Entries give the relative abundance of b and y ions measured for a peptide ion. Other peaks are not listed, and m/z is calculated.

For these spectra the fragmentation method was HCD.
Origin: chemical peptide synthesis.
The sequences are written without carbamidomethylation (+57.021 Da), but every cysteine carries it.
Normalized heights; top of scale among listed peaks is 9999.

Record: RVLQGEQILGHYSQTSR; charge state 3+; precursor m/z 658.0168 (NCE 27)
175.119;1100[y1] 262.151;400[y2] 277.674;100[b5++] 342.195;1300[b6++] 363.199;500[y3]
369.261;600[b3] 406.225;2400[b7++] 439.709;6098[y7++] 462.767;2099[b8++] 468.220;4599[y8++]
491.257;800[y4] 497.319;1200[b4] 519.309;500[b9++] 524.762;3100[y9++] 547.819;400[b10++]
554.341;500[b5] 578.289;6098[y5] 581.304;1000[y10++] 616.349;4899[b11++] 645.333;1000[y11++]
683.383;3300[b6] 697.881;2300[b12++] 738.365;200[y13++] 741.353;7299[y6] 802.395;100[y14++]
805.426;500[b14++] 811.442;7499[b7] 855.950;300[b15++] 858.937;200[y15++] 878.411;2900[y7]
899.466;400[b16++] 908.471;400[y16++] 924.526;5400[b8] 935.433;9999[y8] 1037.610;2600[b9]
1048.517;3701[y9] 1094.632;4299[b10] 1161.601;400[y10]

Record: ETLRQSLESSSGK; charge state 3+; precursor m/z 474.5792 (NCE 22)
147.113;100[y1] 204.134;300[y2] 231.098;200[b2] 233.119;400[y5++] 291.166;500[y3]
297.640;400[y6++] 354.182;600[y7++] 358.190;200[b6++] 378.198;900[y4] 414.732;200[b7++]
465.230;5400[y5] 479.254;200[b8++] 522.770;100[b9++] 539.778;1000[y10++] 594.273;9999[y6]
596.320;1999[y11++] 646.844;400[y12++] 707.357;1600[y7] 715.373;600[b6] 794.389;500[y8]
828.457;300[b7] 922.448;100[y9]

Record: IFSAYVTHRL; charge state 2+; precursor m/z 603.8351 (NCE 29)
261.160;3798[b2] 288.203;700[y2] 313.193;100[y5++] 348.192;1500[b3] 394.724;900[y6++]
419.229;300[b4] 425.262;1200[y3] 430.243;800[y7++] 473.759;3501[y8++] 526.310;3999[y4]
538.288;1100[b9++] 547.293;4199[y9++] 582.292;300[b5] 625.378;3798[y5] 788.441;4099[y6]
859.478;2300[y7] 946.510;9999[y8] 1075.568;100[b9] 1093.579;1500[y9]

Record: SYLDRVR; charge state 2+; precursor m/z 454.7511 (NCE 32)
175.119;9999[y1] 251.103;9227[b2] 273.161;1025[y4++] 274.187;2819[y2] 329.703;3332[y5++]
364.187;769[b3] 411.235;4357[y6++] 430.288;2050[y3] 479.214;769[b4] 545.315;1794[y4]
635.315;6411[b5] 658.399;2563[y5] 734.383;1794[b6]

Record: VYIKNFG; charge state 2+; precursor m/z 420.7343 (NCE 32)
223.108;1899[y2] 263.139;2900[b2] 337.151;2800[y3] 465.246;9999[y4] 578.330;6201[y5]
741.393;2600[y6]

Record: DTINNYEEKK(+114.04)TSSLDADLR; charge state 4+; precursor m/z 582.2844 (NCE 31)
175.119;1100[y1] 217.082;4799[b2] 288.203;9799[y2] 295.151;200[y5++] 330.166;200[b3]
351.693;200[y6++] 403.230;1800[y3] 474.267;3701[y4] 558.252;300[b5] 589.294;9999[y5]
590.295;3200[y14+++] 610.318;700[y10++] 618.290;300[b15+++] 628.310;700[y15+++] 666.324;3000[y16+++]
674.365;1200[y11++] 702.378;2800[y6] 704.019;1800[y17+++] 738.886;1800[y12++] 789.410;3601[y7]
803.408;3601[y13++] 876.442;3601[y8] 884.939;3899[y14++] 941.961;2800[y15++] 977.490;1600[y9]
998.982;1800[y16++] 1219.628;300[y10]

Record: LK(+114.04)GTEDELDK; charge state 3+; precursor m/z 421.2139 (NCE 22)
147.113;1600[y1] 178.618;400[b2++] 188.116;200[y3++] 257.653;500[b4++] 262.140;2900[y2]
310.150;1700[y5++] 322.174;1400[b5++] 356.229;1000[b2] 374.672;300[y6++] 375.224;6000[y3]
379.688;1600[b6++] 413.251;300[b3] 425.195;300[y7++] 444.209;500[b7++] 453.706;400[y8++]
504.266;4499[y4] 514.298;2700[b4] 574.775;3300[y9++] 619.293;9999[y5] 643.341;2099[b5]
748.336;3200[y6] 758.368;2199[b6] 849.384;300[y7] 887.411;1100[b7] 906.405;1800[y8]

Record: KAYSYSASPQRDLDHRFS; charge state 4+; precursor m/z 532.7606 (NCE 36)
106.050;200[y1] 200.139;400[b2] 253.118;100[y2] 273.643;1000[y4++] 331.156;200[y5++]
350.669;300[b6++] 387.698;400[y6++] 409.219;600[y3] 424.214;3200[y10+++] 429.703;100[b8++]
450.235;2199[b4] 453.225;1400[y11+++] 505.915;200[y13+++] 523.262;300[y8++] 528.255;400[b14+++]
546.278;9101[y4] 560.269;100[y14+++] 587.292;900[y9++] 613.298;2099[b5] 635.818;9999[y10++]
661.305;600[y5] 677.823;300[b12++] 679.334;4699[y11++] 700.330;1200[b6] 714.853;3300[y12++]
758.369;2800[y13++] 771.367;1100[b7] 774.389;400[y6] 839.900;600[y14++] 858.399;100[b8]
883.416;1500[y15++] 889.416;200[y7]

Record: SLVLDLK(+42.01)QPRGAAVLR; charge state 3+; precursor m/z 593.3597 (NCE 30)
175.119;500[y1] 201.123;4899[b2] 300.192;1800[b3] 413.276;200[b4] 420.264;700[y8++]
484.293;800[y9++] 528.303;100[b5] 569.346;1800[y10++] 625.888;3501[y11++] 683.402;8300[y12++]
739.944;9999[y13++] 789.478;6000[y14++]

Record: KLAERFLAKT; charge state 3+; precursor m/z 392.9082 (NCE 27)
120.066;5275[y1] 242.186;364[b2] 248.160;1637[y2] 299.687;182[b5++] 319.198;728[y3]
368.229;364[y6++] 373.221;364[b6++] 429.763;728[b7++] 432.751;546[y7++] 465.282;2728[b8++]
468.269;6909[y8++] 524.811;9999[y9++] 529.329;1637[b9++] 745.436;909[b6] 858.520;364[b7]
864.494;364[y7] 929.557;2728[b8] 935.531;364[y8]